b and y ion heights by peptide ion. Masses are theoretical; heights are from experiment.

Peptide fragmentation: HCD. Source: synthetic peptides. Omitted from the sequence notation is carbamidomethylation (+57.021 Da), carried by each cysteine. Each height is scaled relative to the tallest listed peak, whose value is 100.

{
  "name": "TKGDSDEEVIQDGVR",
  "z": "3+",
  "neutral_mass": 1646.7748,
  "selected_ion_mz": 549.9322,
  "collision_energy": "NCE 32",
  "mz_array": [175.1190, 230.1499, 274.1874, 287.6508, 302.6323, 331.2088, 344.1928, 367.1536, 393.7271, 402.1983, 431.6749, 446.2358, 481.2091, 489.2303, 574.2944, 604.2573, 687.3784, 733.2999, 786.4468, 862.3425, 915.4894, 961.4109, 1074.4950],
  "intensity_array": [12, 5, 2, 2, 2, 43, 9, 3, 2, 4, 5, 38, 2, 3, 100, 13, 72, 14, 19, 58, 3, 42, 5],
  "label": ["y1", "b2", "y2", "y5++", "b6++", "y3", "y6++", "b7++", "y7++", "b4", "b8++", "y4", "b9++", "b5", "y5", "b6", "y6", "b7", "y7", "b8", "y8", "b9", "b10"]
}

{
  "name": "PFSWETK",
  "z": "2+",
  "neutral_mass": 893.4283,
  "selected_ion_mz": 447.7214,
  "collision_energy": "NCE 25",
  "mz_array": [147.1128, 245.1284, 248.1605, 332.1605, 377.2031, 518.2398, 563.2824, 647.2824, 650.3144, 748.3301, 797.3828],
  "intensity_array": [15, 33, 42, 10, 6, 2, 8, 12, 100, 2, 77],
  "label": ["y1", "b2", "y2", "b3", "y3", "b4", "y4", "b5", "y5", "b6", "y6"]
}

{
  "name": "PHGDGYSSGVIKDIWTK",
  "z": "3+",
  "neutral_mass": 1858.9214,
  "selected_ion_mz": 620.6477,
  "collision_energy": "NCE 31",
  "mz_array": [147.1128, 235.1190, 248.1605, 292.1404, 395.7265, 434.2398, 452.2686, 501.8028, 530.3135, 547.3239, 617.3455, 627.2521, 657.3097, 662.3508, 698.8772, 727.3879, 784.9014, 790.4457, 813.4121, 858.3376, 881.9416, 903.5298, 957.4061, 1070.4901, 1233.6837],
  "intensity_array": [47, 100, 37, 5, 18, 25, 19, 6, 8, 23, 16, 8, 13, 32, 7, 16, 6, 46, 90, 23, 17, 33, 24, 12, 5],
  "label": ["y1", "b2", "y2", "b3", "y6++", "y3", "y7++", "y8++", "y9++", "y4", "y11++", "b6", "b13++", "y5", "y12++", "y13++", "y14++", "y6", "y15++", "b9", "y16++", "y7", "b10", "b11", "y11"]
}

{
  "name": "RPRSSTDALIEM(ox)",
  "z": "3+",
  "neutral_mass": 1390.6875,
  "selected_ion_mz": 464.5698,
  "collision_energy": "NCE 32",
  "mz_array": [166.0532, 295.0958, 400.7041, 436.2227, 492.7647, 549.3067, 613.8280, 871.4380, 984.5221],
  "intensity_array": [56, 4, 70, 59, 100, 33, 20, 8, 13],
  "label": ["y1", "y2", "b7++", "b8++", "b9++", "b10++", "b11++", "b8", "b9"]
}

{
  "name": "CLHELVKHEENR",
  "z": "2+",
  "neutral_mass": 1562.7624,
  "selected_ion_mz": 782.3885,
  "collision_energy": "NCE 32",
  "mz_array": [175.1190, 289.1619, 411.1809, 418.2045, 540.2235, 547.2471, 577.3016, 645.8311, 653.3076, 684.3060, 752.3760, 812.4009, 911.4694, 1024.5535, 1146.5724, 1153.5961, 1290.6549],
  "intensity_array": [12, 28, 49, 20, 44, 17, 12, 100, 47, 58, 41, 61, 45, 55, 7, 43, 20],
  "label": ["y1", "y2", "b3", "y3", "b4", "y4", "y9++", "y10++", "b5", "y5", "b6", "y6", "y7", "y8", "b9", "y9", "y10"]
}

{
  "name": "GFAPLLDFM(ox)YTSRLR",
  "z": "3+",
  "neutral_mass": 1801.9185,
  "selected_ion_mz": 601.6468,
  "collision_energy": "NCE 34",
  "mz_array": [175.1190, 205.0972, 276.1343, 288.2030, 373.1870, 398.2272, 545.2791, 602.7926, 632.3839, 659.3347, 715.8766, 764.4030, 795.4471, 799.9216, 861.4505, 1089.5510],
  "intensity_array": [28, 100, 20, 4, 2, 4, 38, 38, 2, 88, 59, 87, 5, 29, 6, 3],
  "label": ["y1", "b2", "b3", "y2", "b4", "y6++", "y8++", "y9++", "y5", "y10++", "y11++", "y12++", "y6", "y13++", "b8", "y8"]
}

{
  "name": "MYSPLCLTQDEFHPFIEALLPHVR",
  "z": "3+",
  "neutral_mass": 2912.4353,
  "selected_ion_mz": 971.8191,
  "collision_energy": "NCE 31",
  "mz_array": [175.1190, 274.1874, 295.1111, 382.1431, 411.2463, 479.1959, 508.2990, 592.2800, 621.3831, 646.3797, 714.9092, 734.4672, 752.3106, 788.4434, 805.5043, 852.9647, 865.3947, 910.4781, 934.5469, 974.5074, 1025.0312, 1047.6310, 1081.5732, 1161.5886, 1194.6993, 1266.6570, 1291.7521, 1310.1731, 1428.8110, 1704.9220],
  "intensity_array": [21, 6, 77, 67, 6, 6, 96, 7, 24, 24, 9, 16, 6, 7, 27, 10, 8, 17, 33, 18, 57, 18, 36, 54, 8, 39, 100, 16, 14, 3],
  "label": ["y1", "y2", "b2", "b3", "y3", "b4", "y4", "b5", "y5", "y11++", "y12++", "y6", "b6", "y13++", "y7", "y14++", "b7", "y15++", "y8", "y16++", "y17++", "y9", "y18++", "y19++", "y10", "y21++", "y11", "y22++", "y12", "y14"]
}

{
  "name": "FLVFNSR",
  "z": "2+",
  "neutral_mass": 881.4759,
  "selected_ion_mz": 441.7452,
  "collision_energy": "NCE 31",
  "mz_array": [175.1190, 261.1598, 311.6690, 360.2282, 376.1939, 523.2623, 622.3307, 735.4148],
  "intensity_array": [5, 24, 1, 1, 9, 48, 100, 15],
  "label": ["y1", "b2", "y5++", "b3", "y3", "y4", "y5", "y6"]
}

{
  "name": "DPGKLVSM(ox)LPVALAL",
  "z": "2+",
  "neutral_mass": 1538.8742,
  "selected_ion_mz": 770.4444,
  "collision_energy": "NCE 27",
  "mz_array": [132.1019, 203.1390, 213.0870, 270.1085, 316.2231, 387.2602, 398.2034, 422.7153, 479.2573, 511.2875, 527.7837, 577.3179, 583.3813, 610.3559, 612.8365, 669.3785, 696.4655, 704.8970, 844.4233, 930.5328, 957.5074, 1153.6285, 1224.6656, 1337.7498],
  "intensity_array": [2, 13, 1, 1, 5, 4, 4, 1, 8, 2, 13, 35, 12, 16, 100, 44, 3, 26, 5, 3, 26, 12, 26, 6],
  "label": ["y1", "y2", "b2", "b3", "y3", "y4", "b4", "b8++", "b9++", "b5", "b10++", "b11++", "y6", "b6", "b12++", "b13++", "y7", "b14++", "b8", "y9", "b9", "b11", "b12", "b13"]
}

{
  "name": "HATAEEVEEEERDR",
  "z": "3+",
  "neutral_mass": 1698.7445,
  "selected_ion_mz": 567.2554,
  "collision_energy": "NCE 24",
  "mz_array": [175.1190, 209.1033, 223.6271, 288.1484, 290.1459, 310.1510, 352.6697, 381.1881, 417.1910, 434.1958, 446.2470, 481.7123, 510.2307, 531.2465, 575.2896, 595.7678, 639.2733, 660.2891, 695.8077, 705.8102, 738.3417, 746.3315, 763.3237, 781.8501, 867.3843, 996.4269, 1125.4695, 1254.5121],
  "intensity_array": [13, 49, 5, 5, 1, 3, 3, 1, 7, 1, 1, 1, 2, 10, 1, 4, 5, 3, 13, 1, 2, 100, 17, 62, 2, 1, 1, 1],
  "label": ["y1", "b2", "y3++", "y4++", "y2", "b3", "y5++", "b4", "y6++", "b8++", "y3", "y7++", "b5", "y8++", "y4", "y9++", "b6", "y10++", "y11++", "b12++", "b7", "y12++", "b13++", "y13++", "b8", "b9", "b10", "b11"]
}

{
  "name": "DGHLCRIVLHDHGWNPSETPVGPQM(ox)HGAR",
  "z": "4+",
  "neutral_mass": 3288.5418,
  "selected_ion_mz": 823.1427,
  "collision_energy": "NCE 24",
  "mz_array": [175.1190, 220.6219, 303.1775, 406.6952, 435.2060, 440.2365, 533.2665, 583.7904, 604.2900, 636.6409, 658.6393, 658.8300, 665.6516, 696.9817, 708.6658, 727.3595, 740.3541, 742.3483, 755.8702, 774.6993, 780.3627, 797.3755, 812.3832, 813.3854, 826.7292, 848.9099, 869.4047, 890.4152, 905.9313, 918.9260, 956.4574, 968.4731, 987.4554, 1062.4950, 1065.5259, 1113.0189, 1113.4983, 1211.0795, 1239.5902],
  "intensity_array": [3, 4, 9, 26, 57, 6, 100, 26, 14, 6, 8, 8, 5, 6, 20, 13, 10, 42, 5, 11, 7, 4, 45, 17, 6, 10, 42, 4, 41, 6, 5, 8, 10, 25, 36, 30, 38, 13, 9],
  "label": ["y1", "y4++", "y3", "y7++", "y8++", "y4", "y10++", "y11++", "b15+++", "b16+++", "y18+++", "b11++", "b17+++", "y19+++", "b18+++", "b12++", "y14++", "b19+++", "b13++", "b20+++", "y21+++", "y15++", "y7", "y22+++", "b22+++", "b14++", "y8", "y16++", "b15++", "y17++", "y25+++", "y9", "y18++", "b18++", "y10", "b19++", "y20++", "b21++", "b22++"]
}

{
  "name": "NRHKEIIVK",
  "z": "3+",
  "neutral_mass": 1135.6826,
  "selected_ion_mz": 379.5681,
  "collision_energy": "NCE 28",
  "mz_array": [147.1128, 204.6087, 246.1812, 268.6562, 271.1513, 333.1775, 359.2653, 365.2471, 389.7196, 408.2102, 446.2616, 472.3493, 495.7958, 536.3052, 601.3920, 665.3478, 778.4318],
  "intensity_array": [100, 8, 29, 45, 28, 54, 9, 7, 61, 28, 60, 11, 15, 8, 23, 15, 22],
  "label": ["y1", "b3++", "y2", "b4++", "b2", "b5++", "y3", "y6++", "b6++", "b3", "b7++", "y4", "b8++", "b4", "y5", "b5", "b6"]
}

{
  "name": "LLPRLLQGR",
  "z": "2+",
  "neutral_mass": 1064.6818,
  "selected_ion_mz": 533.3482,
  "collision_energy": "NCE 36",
  "mz_array": [175.1190, 227.1754, 232.1404, 360.1990, 420.2641, 473.2831, 476.8062, 480.3293, 586.3671, 706.4974, 834.5560, 839.5210, 891.5775],
  "intensity_array": [57, 26, 16, 9, 100, 17, 15, 21, 48, 7, 8, 17, 21],
  "label": ["y1", "b2", "y2", "y3", "y7++", "y4", "y8++", "b4", "y5", "b6", "b7", "y7", "b8"]
}

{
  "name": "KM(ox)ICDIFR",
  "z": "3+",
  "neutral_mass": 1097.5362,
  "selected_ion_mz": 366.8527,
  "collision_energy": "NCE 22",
  "mz_array": [161.5973, 175.1190, 195.1145, 218.1394, 275.1298, 276.1376, 322.1874, 332.6433, 355.6682, 389.2217, 412.2102, 435.2714, 549.2524, 550.2984, 664.2793, 710.3290, 777.3633],
  "intensity_array": [1, 11, 1, 3, 3, 4, 100, 9, 5, 20, 2, 28, 7, 28, 46, 2, 1],
  "label": ["y2++", "y1", "b3++", "y3++", "b4++", "b2", "y2", "b5++", "y5++", "b3", "y6++", "y3", "b4", "y4", "b5", "y5", "b6"]
}